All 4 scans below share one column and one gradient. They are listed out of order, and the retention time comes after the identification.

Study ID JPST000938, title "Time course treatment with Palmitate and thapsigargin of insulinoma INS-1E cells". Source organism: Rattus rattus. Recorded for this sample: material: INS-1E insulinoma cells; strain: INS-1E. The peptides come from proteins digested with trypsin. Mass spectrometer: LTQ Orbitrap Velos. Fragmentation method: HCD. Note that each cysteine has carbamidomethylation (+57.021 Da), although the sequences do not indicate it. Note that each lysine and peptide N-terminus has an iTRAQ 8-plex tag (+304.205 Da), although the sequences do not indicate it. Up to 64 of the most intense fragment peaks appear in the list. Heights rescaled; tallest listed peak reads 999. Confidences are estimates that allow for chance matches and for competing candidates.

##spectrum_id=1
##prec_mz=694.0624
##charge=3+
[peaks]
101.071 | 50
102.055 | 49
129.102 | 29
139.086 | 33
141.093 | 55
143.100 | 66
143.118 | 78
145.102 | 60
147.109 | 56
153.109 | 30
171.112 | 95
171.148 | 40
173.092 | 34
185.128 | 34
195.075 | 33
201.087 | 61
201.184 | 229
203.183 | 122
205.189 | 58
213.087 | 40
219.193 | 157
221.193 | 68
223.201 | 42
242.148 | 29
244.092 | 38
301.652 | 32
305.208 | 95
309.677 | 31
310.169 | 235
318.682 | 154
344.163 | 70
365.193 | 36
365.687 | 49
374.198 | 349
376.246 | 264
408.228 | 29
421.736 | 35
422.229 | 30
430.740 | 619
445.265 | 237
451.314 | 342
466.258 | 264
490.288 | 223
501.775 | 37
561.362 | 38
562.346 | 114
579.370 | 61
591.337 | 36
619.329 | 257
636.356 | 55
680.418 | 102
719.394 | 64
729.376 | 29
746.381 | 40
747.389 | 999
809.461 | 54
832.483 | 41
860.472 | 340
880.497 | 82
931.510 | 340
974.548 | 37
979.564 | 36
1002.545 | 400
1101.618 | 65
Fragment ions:
m/z 451.314: y1
m/z 579.370: y2
m/z 680.418: y3
m/z 809.461: y4
m/z 880.497: y5
m/z 979.564: y6
m/z 376.246: b1
m/z 490.288: b2
m/z 619.329: b3
m/z 747.389: b4
m/z 860.472: b5
m/z 931.510: b6
m/z 1002.545: b7
m/z 1101.618: b8
m/z 561.362: y2-H2O
m/z 562.346: y2-NH3
m/z 729.376: b4-H2O
m/z 591.337: a3
m/z 719.394: a4
m/z 832.483: a5
m/z 974.548: a7
m/z 143.118: internal AV-CO
m/z 171.112: internal AV
m/z 173.092: internal AE-CO
m/z 185.128: internal LA
m/z 201.087: internal AE
m/z 242.148: internal QL
m/z 244.092: internal NE
m/z 101.071: Imm-Q
m/z 102.055: Imm-E
m/z 305.208: tag ion
Peptide: ANEQLAAVVAETQK (almost certain, 99%)
tR = 45.3 min

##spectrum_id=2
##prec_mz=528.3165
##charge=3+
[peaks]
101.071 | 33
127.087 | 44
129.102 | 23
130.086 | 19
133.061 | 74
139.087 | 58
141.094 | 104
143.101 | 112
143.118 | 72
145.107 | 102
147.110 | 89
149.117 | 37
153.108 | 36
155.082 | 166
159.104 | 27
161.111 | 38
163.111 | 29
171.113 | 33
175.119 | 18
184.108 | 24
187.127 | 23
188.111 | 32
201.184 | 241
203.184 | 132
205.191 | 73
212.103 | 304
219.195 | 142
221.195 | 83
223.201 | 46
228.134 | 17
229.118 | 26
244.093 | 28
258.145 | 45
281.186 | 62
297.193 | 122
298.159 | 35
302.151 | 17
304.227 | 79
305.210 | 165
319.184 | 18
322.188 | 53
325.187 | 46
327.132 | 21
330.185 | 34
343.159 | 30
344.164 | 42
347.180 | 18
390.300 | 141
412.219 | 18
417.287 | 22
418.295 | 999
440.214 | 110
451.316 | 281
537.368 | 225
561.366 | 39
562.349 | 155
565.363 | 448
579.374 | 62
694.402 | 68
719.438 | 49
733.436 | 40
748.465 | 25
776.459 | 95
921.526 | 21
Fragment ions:
m/z 451.316: y1
m/z 579.374: y2
m/z 694.402: y3
m/z 921.526: y6
m/z 418.295: b1
m/z 565.363: b2
m/z 719.438: b4
m/z 776.459: b5
m/z 561.366: y2-H2O
m/z 562.349: y2-NH3
m/z 390.300: a1
m/z 537.368: a2
m/z 748.465: a5
m/z 127.087: internal PG-CO
m/z 143.118: internal GL-CO
m/z 155.082: internal PG
m/z 171.113: internal GL
m/z 212.103: internal PGG
m/z 228.134: internal GGL
m/z 229.118: internal LD
m/z 244.093: internal DQ
m/z 302.151: internal FPG
m/z 325.187: internal PGGL
m/z 343.159: internal GGLD
m/z 440.214: internal PGGLD
m/z 101.071: Imm-Q
m/z 305.210: tag ion
Peptide: LFPGGLDQK (almost certain, 99%)
tR = 45.0 min

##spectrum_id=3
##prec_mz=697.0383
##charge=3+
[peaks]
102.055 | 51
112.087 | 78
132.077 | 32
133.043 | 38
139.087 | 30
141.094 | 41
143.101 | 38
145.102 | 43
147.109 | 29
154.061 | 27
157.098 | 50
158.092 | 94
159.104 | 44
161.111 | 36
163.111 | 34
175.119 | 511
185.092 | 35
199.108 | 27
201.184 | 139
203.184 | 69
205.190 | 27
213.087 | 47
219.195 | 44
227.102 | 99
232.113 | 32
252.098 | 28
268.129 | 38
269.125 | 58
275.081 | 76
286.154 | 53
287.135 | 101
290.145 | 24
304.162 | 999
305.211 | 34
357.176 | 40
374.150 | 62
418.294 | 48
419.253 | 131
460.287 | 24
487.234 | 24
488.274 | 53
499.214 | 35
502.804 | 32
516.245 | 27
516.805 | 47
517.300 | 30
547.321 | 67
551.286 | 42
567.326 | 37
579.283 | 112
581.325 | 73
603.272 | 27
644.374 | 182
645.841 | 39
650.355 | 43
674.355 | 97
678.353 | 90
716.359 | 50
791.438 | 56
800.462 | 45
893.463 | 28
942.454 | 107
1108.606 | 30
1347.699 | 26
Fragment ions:
m/z 175.119: y1
m/z 304.162: y2
m/z 516.245: y4
m/z 603.272: y5
m/z 716.359: y6
m/z 942.454: y8
m/z 419.253: b1
m/z 579.283: b2
m/z 678.353: b3
m/z 791.438: b4
m/z 893.463: b13^2
m/z 158.092: y1-NH3
m/z 286.154: y2-H2O
m/z 287.135: y2-NH3
m/z 499.214: y4-NH3
m/z 551.286: a2
m/z 650.355: a3
m/z 157.098: internal SP-CO
m/z 185.092: internal SP
m/z 199.108: internal PE-CO
m/z 213.087: internal PD
m/z 227.102: internal PE
m/z 102.055: Imm-E
m/z 112.087: Imm-R-NH3
m/z 133.043: Imm-C(cam)
m/z 305.211: tag ion
Peptide: NCVLLSRPEISPDER (almost certain, 99%)
tR = 39.0 min

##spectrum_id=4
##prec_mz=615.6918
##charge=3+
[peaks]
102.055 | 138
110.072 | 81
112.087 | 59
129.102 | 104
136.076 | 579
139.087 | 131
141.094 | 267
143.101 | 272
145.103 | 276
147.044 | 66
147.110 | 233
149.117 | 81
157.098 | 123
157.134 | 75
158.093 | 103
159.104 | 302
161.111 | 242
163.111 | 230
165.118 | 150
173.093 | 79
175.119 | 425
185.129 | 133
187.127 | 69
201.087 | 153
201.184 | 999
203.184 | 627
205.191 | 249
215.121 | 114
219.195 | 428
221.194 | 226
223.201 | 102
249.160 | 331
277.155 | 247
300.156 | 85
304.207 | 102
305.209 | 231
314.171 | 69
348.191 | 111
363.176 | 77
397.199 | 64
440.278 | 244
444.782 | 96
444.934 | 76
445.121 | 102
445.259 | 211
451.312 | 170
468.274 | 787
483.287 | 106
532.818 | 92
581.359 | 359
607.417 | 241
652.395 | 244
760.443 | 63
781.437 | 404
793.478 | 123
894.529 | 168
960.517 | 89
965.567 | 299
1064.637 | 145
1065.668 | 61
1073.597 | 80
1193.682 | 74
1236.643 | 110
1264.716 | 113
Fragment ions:
m/z 175.119: y1
m/z 607.417: y2
m/z 793.478: y4
m/z 894.529: y5
m/z 965.567: y6
m/z 483.287: y6^2
m/z 1064.637: y7
m/z 532.818: y7^2
m/z 1193.682: y8
m/z 1264.716: y9
m/z 468.274: b1
m/z 581.359: b2
m/z 652.395: b3
m/z 781.437: b4
m/z 158.093: y1-NH3
m/z 440.278: a1
m/z 300.156: internal AEV
m/z 314.171: internal LAE
m/z 102.055: Imm-E
m/z 112.087: Imm-R-NH3
m/z 136.076: Imm-Y
m/z 305.209: tag ion
Peptide: YLAEVATGEKR (almost certain, 99%)
tR = 39.4 min